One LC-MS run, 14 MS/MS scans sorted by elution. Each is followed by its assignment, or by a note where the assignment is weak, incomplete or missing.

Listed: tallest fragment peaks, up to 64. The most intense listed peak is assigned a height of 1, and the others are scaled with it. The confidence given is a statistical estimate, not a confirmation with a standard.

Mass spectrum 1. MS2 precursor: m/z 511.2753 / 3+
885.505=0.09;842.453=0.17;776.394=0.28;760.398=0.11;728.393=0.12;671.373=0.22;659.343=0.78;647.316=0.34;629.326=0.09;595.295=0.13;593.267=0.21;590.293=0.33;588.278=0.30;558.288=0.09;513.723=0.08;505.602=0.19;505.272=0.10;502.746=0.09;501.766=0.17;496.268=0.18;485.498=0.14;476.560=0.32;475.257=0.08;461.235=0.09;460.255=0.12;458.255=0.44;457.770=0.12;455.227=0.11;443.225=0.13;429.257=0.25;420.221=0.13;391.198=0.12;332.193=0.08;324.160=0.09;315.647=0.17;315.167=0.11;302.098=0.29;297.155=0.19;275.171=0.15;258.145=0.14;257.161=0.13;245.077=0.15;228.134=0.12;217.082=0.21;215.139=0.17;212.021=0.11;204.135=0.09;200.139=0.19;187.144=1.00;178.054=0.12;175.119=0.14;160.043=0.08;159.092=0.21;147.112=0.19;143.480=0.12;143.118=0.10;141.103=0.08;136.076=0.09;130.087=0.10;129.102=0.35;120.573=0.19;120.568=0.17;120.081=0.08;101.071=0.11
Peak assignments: nothing assigned
Sequences that fit: none found

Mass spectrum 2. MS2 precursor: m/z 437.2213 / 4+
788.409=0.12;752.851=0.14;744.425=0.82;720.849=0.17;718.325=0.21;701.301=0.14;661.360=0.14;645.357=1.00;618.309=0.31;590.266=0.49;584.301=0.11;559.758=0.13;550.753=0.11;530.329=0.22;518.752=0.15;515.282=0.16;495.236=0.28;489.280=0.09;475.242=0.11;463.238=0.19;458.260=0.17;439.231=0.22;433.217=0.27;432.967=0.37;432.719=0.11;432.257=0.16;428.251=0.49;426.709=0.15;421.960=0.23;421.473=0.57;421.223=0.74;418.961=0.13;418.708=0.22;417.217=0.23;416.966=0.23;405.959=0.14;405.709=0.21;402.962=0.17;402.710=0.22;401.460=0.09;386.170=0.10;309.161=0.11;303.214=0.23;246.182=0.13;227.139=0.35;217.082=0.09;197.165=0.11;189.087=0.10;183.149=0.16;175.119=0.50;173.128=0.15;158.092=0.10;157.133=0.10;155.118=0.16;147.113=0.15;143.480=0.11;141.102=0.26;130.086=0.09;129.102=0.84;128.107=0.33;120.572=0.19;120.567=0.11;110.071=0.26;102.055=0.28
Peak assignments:
421.223 → parent-CH4SO^4
421.473 → parent-CH4SO^4 isotope
175.119 → y1
432.967 → parent-NH3^4
495.236 → y7^2
102.055 → imm E
433.217 → parent-NH3^4 isotope
110.071 → imm H
303.214 → y2
463.238 → y7-CH4SO^2
720.849 → y11-CH4SO^2
515.282 → b4
432.257 → y3
426.709 → y6^2
752.851 → y11^2
559.758 → y8^2
788.409 → y6-CH4SO
550.753 → y8-H2O^2
432.719 → parent-H2O^4
158.092 → y1-NH3
Sequences that fit: {"KLSE(cam)LEHM(ox)C(cam)LEKR": "leaning", "KLSELE(cam)HM(ox)C(cam)LEKR": "doubtful"}

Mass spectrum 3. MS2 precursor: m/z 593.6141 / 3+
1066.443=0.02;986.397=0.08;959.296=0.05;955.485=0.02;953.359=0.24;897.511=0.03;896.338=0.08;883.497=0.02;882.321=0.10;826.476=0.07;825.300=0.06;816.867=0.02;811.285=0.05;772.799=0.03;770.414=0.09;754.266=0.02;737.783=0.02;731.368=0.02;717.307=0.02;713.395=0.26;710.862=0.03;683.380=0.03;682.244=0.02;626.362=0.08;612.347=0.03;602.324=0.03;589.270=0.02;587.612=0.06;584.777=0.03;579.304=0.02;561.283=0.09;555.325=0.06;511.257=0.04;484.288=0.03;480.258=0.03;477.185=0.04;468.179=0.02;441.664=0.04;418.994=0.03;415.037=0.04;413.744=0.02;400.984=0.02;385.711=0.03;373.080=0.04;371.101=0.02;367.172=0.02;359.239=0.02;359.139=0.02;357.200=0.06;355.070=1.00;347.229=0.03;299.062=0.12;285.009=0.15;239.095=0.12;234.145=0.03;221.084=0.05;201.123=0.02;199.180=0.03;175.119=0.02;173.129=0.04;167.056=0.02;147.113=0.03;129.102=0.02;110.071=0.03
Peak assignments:
713.395 → y7
953.359 → b8
882.321 → b7
626.362 → y6
826.476 → y8
555.325 → y5
357.200 → y7^2
587.612 → parent-H2O^3
811.285 → b6
441.664 → b7^2
477.185 → b8^2
110.071 → imm H
147.113 → y1
234.145 → y2
484.288 → y4
710.862 → y13^2
897.511 → y9
347.229 → y3
129.102 → y1-H2O
1066.443 → b9
816.867 → b15^2
413.744 → y8^2
367.172 → internal SAAH
468.179 → b8-H2O^2
682.244 → b5
Sequences that fit: {"DDQH(cam)EEAALSAAHLSK": "tentative", "DDQHE(cam)EAALSAAHLSK": "doubtful"}

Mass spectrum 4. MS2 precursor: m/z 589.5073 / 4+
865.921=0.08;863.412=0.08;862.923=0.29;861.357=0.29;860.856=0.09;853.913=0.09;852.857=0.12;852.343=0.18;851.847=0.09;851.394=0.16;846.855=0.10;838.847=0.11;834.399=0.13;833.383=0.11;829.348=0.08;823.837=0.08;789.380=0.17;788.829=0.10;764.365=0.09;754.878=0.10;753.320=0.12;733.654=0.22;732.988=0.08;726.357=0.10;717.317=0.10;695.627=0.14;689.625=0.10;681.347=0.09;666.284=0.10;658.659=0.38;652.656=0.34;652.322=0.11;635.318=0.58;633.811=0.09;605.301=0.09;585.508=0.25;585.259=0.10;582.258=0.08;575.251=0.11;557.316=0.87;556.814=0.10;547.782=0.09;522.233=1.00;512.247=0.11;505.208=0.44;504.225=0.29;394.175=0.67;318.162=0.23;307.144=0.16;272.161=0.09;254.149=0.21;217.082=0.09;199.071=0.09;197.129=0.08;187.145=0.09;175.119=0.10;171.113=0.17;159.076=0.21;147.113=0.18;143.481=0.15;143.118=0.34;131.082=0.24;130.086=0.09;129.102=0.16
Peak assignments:
522.233 → y4
394.175 → y3
635.318 → y5
505.208 → y4-NH3
504.225 → y4-H2O
585.508 → parent-NH3^4 isotope
131.082 → a2
318.162 → y5^2
254.149 → b3-H2O
159.076 → b2
852.343 → b16-NH3^2
147.113 → y1
307.144 → y2
851.394 → y7
129.102 → y1-H2O
575.251 → y20^4
833.383 → y7-H2O
512.247 → b10^2
585.259 → parent-NH3^4
130.086 → y1-NH3
605.301 → b12^2
217.082 → internal SE
272.161 → b3
764.365 → y6
851.847 → b16-H2O^2
199.071 → internal SE-H2O
860.856 → b16^2
732.988 → y19^3
Sequences that fit: {"GTIANDKGEHVSIESEIQSC(cam)K + an iron(III) ion in place of three protons (+52.911 Da) (site open)": "fairly confident"}

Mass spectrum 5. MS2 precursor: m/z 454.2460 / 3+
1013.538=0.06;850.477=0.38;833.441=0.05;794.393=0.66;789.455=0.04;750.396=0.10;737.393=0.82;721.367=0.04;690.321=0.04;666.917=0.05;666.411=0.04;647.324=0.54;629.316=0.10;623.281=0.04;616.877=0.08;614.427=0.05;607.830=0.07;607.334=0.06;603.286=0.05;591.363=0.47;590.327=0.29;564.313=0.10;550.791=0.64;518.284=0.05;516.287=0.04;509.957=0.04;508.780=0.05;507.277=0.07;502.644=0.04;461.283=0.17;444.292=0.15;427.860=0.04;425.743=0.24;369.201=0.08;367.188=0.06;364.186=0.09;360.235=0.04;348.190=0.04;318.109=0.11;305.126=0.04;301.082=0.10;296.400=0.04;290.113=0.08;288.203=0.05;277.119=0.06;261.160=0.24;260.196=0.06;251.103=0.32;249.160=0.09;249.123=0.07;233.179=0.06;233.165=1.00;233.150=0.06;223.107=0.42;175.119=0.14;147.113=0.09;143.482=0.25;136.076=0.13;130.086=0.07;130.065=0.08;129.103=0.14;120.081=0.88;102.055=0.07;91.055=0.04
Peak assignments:
233.165 → a2
120.081 → imm F
737.393 → y6
550.791 → y9^2
223.107 → internal SY-CO
850.477 → y7
251.103 → internal SY
590.327 → y5
425.743 → y7^2
261.160 → b2
461.283 → y4
175.119 → y1
136.076 → imm Y
364.186 → internal ISY
369.201 → y6^2
102.055 → imm E
249.123 → internal FE-CO
507.277 → y8^2
277.119 → internal FE
607.334 → y10^2
1013.538 → y8
348.190 → b3
360.235 → y3
Sequences that fit: {"FISYIFETGKR": "confident"}
Molecular formula: C65H97N15O17
Error: -1.8 ppm

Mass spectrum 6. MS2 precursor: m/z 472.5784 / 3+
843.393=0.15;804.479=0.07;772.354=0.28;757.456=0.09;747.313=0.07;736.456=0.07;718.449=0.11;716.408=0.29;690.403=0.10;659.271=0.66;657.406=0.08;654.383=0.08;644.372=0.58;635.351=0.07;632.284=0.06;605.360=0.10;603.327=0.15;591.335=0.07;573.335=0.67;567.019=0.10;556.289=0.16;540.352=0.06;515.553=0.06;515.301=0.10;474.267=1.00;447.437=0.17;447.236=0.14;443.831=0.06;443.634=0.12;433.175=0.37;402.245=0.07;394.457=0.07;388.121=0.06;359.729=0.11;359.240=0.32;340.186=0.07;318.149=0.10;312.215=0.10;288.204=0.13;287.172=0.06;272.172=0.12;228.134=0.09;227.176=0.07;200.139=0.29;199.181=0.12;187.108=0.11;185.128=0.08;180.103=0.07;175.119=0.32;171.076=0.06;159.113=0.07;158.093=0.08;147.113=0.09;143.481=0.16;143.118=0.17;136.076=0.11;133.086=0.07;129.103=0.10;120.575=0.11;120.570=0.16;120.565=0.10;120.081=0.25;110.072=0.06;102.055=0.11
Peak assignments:
474.267 → y4
573.335 → y5
659.271 → b5
644.372 → y6
433.175 → b3
359.240 → y3
175.119 → y1
772.354 → b6
143.118 → a1
843.393 → b7
288.204 → y2
102.055 → imm E
318.149 → b2
757.456 → y7
158.093 → y1-NH3
185.128 → internal LA
340.186 → internal PEL
287.172 → y5^2
Sequences that fit: {"(cam)-LM(ox)DPELAVDALR": "fairly confident"}
Molecular formula: C60H102N16O21S
Error: +0.5 ppm

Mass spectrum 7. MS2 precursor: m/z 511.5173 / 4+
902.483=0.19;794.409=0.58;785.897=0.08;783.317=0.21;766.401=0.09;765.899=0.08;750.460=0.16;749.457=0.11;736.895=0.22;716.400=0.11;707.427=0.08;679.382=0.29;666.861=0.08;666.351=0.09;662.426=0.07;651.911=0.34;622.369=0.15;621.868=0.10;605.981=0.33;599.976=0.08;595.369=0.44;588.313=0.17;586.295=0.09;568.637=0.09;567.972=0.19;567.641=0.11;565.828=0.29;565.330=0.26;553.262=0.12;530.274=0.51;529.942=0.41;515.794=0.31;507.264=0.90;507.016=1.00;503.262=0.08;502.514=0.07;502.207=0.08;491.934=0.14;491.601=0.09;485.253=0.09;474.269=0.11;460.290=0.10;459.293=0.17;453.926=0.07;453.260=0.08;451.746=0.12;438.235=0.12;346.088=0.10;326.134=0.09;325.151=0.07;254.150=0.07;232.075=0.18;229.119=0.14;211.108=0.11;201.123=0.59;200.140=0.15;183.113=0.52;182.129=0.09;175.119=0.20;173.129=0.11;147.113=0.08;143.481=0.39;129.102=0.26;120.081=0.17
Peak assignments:
507.016 → parent-H2O^4
507.264 → parent-NH3^4
201.123 → internal DL-CO
794.409 → y12^2
530.274 → y12^3 isotope
529.942 → y12^3
605.981 → y14^3
515.794 → y7^2
565.828 → y8^2 isotope
679.382 → y10^2
565.330 → y8^2
736.895 → y11^2
783.317 → b7-H2O
175.119 → y1
567.972 → y13^3 isotope
902.483 → y6
588.313 → y4
200.140 → a2
622.369 → y9^2 isotope
229.119 → internal DL
491.934 → y11^3 isotope
438.235 → b4-H2O
553.262 → b5-H2O
451.746 → y6^2
567.641 → y13^3
716.400 → y5
211.108 → b2-NH3
621.868 → y9^2
346.088 → internal DDD
491.601 → y11^3
326.134 → b3-NH3
453.260 → y10^3
785.897 → y12-NH3^2
325.151 → b3-H2O
Sequences that fit: {"QVDLDDDIVKWKD(cam)IQR": "leaning", "QVDLDDDIVKWK(cam)DIQR": "doubtful"}

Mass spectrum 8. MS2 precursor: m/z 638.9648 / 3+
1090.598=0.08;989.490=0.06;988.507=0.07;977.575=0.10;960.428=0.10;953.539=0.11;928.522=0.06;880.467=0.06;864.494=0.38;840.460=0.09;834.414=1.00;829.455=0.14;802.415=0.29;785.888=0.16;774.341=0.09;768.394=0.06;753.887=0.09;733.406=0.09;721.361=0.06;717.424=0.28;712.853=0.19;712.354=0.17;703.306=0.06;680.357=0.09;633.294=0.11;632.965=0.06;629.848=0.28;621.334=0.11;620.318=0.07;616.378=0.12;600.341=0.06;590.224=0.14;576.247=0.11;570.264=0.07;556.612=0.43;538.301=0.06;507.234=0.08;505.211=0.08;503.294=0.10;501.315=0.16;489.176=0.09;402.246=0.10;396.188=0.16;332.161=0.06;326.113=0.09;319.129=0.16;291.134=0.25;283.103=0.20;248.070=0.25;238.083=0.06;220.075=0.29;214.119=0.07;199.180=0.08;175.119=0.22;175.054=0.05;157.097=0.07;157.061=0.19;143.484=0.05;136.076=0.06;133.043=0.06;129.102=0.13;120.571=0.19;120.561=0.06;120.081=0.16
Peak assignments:
834.414 → y14^2
556.612 → y14^3
220.075 → a2
802.415 → y14-CH4SO^2
248.070 → b2
175.119 → y1
712.853 → y12^2 isotope
712.354 → y12^2
501.315 → y4
120.081 → imm F
785.888 → y13^2
953.539 → y8
633.294 → parent-NH3^3
402.246 → y3
680.357 → y12-CH4SO^2
753.887 → y13-CH4SO^2
840.460 → y7
1090.598 → y9
133.043 → a1
332.161 → internal SPF
632.965 → parent-H2O^3
Sequences that fit: {"C(cam)SPFGM(ox)EHLD(-h2o)EIVVQR": "tentative", "C(cam)SPFGM(ox)EHLDE(-h2o)IVVQR": "tentative"}

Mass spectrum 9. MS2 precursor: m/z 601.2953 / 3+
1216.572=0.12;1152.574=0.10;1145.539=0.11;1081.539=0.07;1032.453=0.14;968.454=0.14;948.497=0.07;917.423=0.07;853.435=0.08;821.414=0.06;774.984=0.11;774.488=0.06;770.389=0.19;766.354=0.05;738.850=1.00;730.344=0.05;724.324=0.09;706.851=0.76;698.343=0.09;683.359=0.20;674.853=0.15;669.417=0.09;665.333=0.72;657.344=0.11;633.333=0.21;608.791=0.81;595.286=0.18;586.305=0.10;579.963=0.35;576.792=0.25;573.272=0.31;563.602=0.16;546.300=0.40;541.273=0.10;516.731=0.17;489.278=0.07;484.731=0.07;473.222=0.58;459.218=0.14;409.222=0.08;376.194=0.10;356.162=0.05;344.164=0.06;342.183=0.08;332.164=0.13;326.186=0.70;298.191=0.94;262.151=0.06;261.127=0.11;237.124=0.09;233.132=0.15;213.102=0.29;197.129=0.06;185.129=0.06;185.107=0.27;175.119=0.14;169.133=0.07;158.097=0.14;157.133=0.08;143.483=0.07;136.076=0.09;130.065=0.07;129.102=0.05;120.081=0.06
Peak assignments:
608.791 → y11^2
665.333 → y12^2
473.222 → b3
546.300 → y5
579.963 → parent-CH4SO^3
573.272 → y10^2
576.792 → y11-CH4SO^2
633.333 → y12-CH4SO^2
683.359 → y6
770.389 → y7
595.286 → parent-H2O^3
516.731 → y9^2
968.454 → y9-CH4SO
459.218 → y8^2
1032.453 → y9
175.119 → y1
1216.572 → y11
657.344 → b5
1145.539 → y10
541.273 → y10-CH4SO^2
1152.574 → y11-CH4SO
376.194 → y3
586.305 → b4
342.183 → b2
917.423 → y8
489.278 → y4
1081.539 → y10-CH4SO
484.731 → y9-CH4SO^2
262.151 → y2
Sequences that fit: {"(ac)-LWMIALDM(ox)SHGINSR": "fairly confident"}
Molecular formula: C78H124N22O23S2
Error: -0.6 ppm

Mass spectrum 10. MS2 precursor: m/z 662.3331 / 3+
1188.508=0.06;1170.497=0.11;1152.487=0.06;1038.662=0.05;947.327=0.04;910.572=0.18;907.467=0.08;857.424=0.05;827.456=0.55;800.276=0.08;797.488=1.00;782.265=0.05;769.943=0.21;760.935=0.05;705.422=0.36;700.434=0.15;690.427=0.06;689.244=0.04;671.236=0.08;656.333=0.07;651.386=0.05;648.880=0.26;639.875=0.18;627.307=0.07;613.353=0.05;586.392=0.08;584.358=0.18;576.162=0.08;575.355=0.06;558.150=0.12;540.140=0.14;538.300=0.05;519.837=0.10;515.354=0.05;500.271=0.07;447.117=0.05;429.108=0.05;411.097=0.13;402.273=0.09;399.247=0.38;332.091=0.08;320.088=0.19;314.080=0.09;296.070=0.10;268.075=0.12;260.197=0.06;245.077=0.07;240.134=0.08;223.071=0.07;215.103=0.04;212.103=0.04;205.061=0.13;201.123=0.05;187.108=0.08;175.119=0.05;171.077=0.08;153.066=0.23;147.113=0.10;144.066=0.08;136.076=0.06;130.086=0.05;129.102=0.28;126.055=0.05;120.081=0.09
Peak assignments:
797.488 → y8
827.456 → y15^2
399.247 → y8^2
705.422 → y13^2
129.102 → y1-H2O
648.880 → y12^2
769.943 → y14^2
910.572 → y9
639.875 → y12-H2O^2
584.358 → y11^2
700.434 → y7
558.150 → b4-H2O
1170.497 → b9-H2O
147.113 → y1
519.837 → y10^2
402.273 → y4
314.080 → b2-H2O
907.467 → y16^2
144.066 → a1
586.392 → y6
671.236 → b5-H2O
800.276 → b6-H2O
576.162 → b4
332.091 → b2
500.271 → internal LEEK
656.333 → parent-H2O^3
245.077 → internal DE
575.355 → y11-H2O^2
1188.508 → b9
260.197 → y2
515.354 → y5
538.300 → internal PNAIAA
130.086 → y1-NH3
429.108 → b3-H2O
760.935 → y14-H2O^2
447.117 → b3
1038.662 → y10
212.103 → internal PN
947.327 → b7
689.244 → b5
Sequences that fit: {"(ac)-EC(cam)DELEEKLPNAIAALK": "leaning"}

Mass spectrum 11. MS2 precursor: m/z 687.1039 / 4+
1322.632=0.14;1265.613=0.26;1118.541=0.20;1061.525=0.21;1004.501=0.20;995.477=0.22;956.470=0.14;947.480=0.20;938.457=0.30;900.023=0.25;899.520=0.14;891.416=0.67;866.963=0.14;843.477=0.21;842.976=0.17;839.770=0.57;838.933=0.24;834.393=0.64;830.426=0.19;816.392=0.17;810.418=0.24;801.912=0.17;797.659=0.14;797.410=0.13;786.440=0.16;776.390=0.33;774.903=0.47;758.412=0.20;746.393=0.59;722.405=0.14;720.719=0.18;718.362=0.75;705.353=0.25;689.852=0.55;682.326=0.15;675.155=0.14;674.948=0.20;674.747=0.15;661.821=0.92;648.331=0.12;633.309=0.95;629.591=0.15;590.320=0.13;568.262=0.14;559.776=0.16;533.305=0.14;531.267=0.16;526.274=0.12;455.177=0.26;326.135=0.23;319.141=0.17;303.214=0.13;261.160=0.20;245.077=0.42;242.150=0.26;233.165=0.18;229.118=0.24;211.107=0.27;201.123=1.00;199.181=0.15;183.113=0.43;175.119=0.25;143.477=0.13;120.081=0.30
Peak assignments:
201.123 → a2
633.309 → y10^2
661.821 → y11^2
718.362 → y12^2
891.416 → y7
839.770 → y21^3
774.903 → y13^2
245.077 → internal DE
776.390 → y6
938.457 → b8-H2O
120.081 → imm F
211.107 → b2-H2O
1265.613 → y10
242.150 → internal QL
455.177 → b4-H2O
175.119 → y1
705.353 → y5
229.118 → b2
838.933 → y14^2
326.135 → b3-H2O
1118.541 → y9
1004.501 → y8
758.412 → y19^3
830.426 → y14-NH3^2
720.719 → y18^3
319.141 → internal GFN
559.776 → y9^2
1322.632 → y11
568.262 → b5-H2O
956.470 → b8
533.305 → y4
303.214 → y2
526.274 → b9-H2O^2
Sequences that fit: {"EVDEINKQLQLLGFNIDAD(cam)TEKR": "tentative", "EVDEINKQLQLLGFNIDADTE(cam)KR": "doubtful"}

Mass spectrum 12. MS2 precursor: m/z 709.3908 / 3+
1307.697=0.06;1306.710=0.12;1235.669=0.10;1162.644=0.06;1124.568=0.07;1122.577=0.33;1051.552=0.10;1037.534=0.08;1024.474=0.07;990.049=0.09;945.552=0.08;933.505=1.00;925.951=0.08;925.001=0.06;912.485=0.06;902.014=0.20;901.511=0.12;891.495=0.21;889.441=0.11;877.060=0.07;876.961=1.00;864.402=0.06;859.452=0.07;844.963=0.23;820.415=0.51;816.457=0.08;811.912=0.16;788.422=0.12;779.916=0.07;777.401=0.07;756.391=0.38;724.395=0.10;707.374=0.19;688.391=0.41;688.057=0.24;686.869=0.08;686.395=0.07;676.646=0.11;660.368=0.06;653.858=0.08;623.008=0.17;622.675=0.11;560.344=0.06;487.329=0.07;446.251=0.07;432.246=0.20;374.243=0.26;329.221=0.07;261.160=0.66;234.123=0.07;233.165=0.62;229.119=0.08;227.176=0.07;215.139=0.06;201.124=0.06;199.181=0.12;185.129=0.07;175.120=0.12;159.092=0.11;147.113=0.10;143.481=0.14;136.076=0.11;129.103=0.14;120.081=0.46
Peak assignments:
933.505 → y17^2
876.961 → y16^2
261.160 → b2
233.165 → a2
820.415 → y15^2
120.081 → imm F
688.391 → parent-CH4SO^3 isotope
756.391 → y14^2
1122.577 → b10
374.243 → b3
688.057 → parent-CH4SO^3
844.963 → y16-CH4SO^2
891.495 → y8
902.014 → y17-CH4SO^2 isotope
432.246 → y4
707.374 → y6
623.008 → y17^3 isotope
811.912 → y15-NH3^2
129.103 → y1-H2O
788.422 → y15-CH4SO^2
901.511 → y17-CH4SO^2
199.181 → internal LI-CO
1306.710 → b12
622.675 → y17^3
159.092 → y3-H2O^2
1051.552 → b9
724.395 → y14-CH4SO^2
1235.669 → b11
147.113 → y1
990.049 → y18^2
229.119 → internal VE
185.129 → internal AI
227.176 → internal LI
487.329 → b4
446.251 → y8^2
560.344 → y5
201.124 → internal VE-CO
660.368 → y18^3
925.001 → y17-NH3^2
Sequences that fit: {"FLILQGEVEAIALM(ox)KPTSK + a sodium ion in place of a proton (+21.982 Da) (site open)": "fairly confident"}

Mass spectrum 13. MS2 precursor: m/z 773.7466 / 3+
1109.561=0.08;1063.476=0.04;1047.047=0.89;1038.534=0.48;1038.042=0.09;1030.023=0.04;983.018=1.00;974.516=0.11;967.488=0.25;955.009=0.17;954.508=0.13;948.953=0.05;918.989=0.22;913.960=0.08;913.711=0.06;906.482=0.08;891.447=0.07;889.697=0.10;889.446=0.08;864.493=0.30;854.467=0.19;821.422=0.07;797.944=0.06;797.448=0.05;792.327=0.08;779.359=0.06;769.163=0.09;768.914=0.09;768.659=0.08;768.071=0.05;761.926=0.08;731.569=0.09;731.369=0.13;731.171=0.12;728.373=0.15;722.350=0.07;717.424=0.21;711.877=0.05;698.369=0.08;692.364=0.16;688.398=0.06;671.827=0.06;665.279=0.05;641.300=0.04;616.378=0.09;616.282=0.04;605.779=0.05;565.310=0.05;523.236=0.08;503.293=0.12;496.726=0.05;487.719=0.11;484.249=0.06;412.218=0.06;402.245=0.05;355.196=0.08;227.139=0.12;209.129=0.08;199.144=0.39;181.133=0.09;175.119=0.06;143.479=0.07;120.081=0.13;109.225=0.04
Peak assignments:
983.018 → y18^2
1047.047 → y19^2
1038.534 → y19-NH3^2
199.144 → a2
864.493 → y8
918.989 → y16^2
717.424 → y7
854.467 → y15^2
955.009 → y17^2 isotope
728.373 → b13^2
954.508 → y17^2
120.081 → imm F
227.139 → b2
503.293 → y5
1038.042 → y19-H2O^2
616.378 → y6
209.129 → b2-H2O
355.196 → b3
698.369 → y19^3
761.926 → y13^2
671.827 → b12^2
412.218 → b4
688.398 → y12^2
175.119 → y1
797.944 → y14^2 isotope
797.448 → y14^2
402.245 → y4
768.071 → parent-NH3^3
Sequences that fit: {"(ac)-AIQGAENAFRQNLFTLTAGVR": "leaning"}

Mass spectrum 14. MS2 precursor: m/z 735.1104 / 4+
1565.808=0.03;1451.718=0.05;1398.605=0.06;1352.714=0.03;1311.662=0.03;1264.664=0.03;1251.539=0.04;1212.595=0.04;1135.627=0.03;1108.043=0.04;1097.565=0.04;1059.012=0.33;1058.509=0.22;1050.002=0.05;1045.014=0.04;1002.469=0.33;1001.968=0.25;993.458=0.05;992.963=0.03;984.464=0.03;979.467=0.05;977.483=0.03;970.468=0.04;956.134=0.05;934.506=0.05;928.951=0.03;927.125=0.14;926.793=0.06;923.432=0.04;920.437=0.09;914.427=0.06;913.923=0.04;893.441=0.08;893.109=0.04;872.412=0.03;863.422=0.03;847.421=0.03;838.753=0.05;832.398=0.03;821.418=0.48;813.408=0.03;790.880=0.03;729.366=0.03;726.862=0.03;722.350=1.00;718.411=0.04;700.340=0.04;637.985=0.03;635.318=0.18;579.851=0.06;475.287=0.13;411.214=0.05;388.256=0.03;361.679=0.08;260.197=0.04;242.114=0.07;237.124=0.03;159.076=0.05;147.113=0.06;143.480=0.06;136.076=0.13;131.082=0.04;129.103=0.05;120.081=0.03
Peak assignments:
722.350 → y7
821.418 → y8
1002.469 → b16^2 isotope
1059.012 → b17^2 isotope
1001.968 → b16^2
1058.509 → b17^2
635.318 → y6
927.125 → y23^3 isotope
475.287 → y5
136.076 → imm Y
920.437 → b15^2
893.441 → y22^3 isotope
361.679 → y7^2
242.114 → b3-H2O
147.113 → y1
1398.605 → b11
926.793 → y23^3
411.214 → y8^2
993.458 → b16-NH3^2
934.506 → y9
838.753 → y21^3
1050.002 → b17-NH3^2
159.076 → b2
129.103 → y1-H2O
893.109 → y22^3
1097.565 → y10
1108.043 → b18^2
260.197 → y2
1251.539 → b10
131.082 → a2
1212.595 → y11
388.256 → y4
120.081 → imm F
1311.662 → y12
992.963 → b16-H2O^2
Sequences that fit: {"ASTYENWENRFKVVDYLVSC(cam)SGALK isolated at M+1": "confident"}
Molecular formula: C131H198N34O41S

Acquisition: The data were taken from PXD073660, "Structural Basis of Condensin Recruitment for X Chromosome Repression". The sample analysed here came from Caenorhabditis elegans. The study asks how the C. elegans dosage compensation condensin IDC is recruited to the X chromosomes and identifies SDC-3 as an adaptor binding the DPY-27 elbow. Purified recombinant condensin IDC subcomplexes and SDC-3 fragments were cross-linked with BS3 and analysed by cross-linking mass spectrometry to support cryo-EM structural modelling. Recombinant proteins cross-linked with 0.5 mM BS3, cross-linked bands excised from SDS-PAGE, in-gel trypsin digest; Vanquish Neo with 50 cm µPAC Neo column, 60 min gradient; Orbitrap Ascend DDA, stepped HCD. Sample conditions: treatment: BS3 cross-linking; dose: 0.5 mM BS3; extract: in-gel trypsin digest of cross-linked bands. Protease for the digest: trypsin. Acquired on Orbitrap Ascend.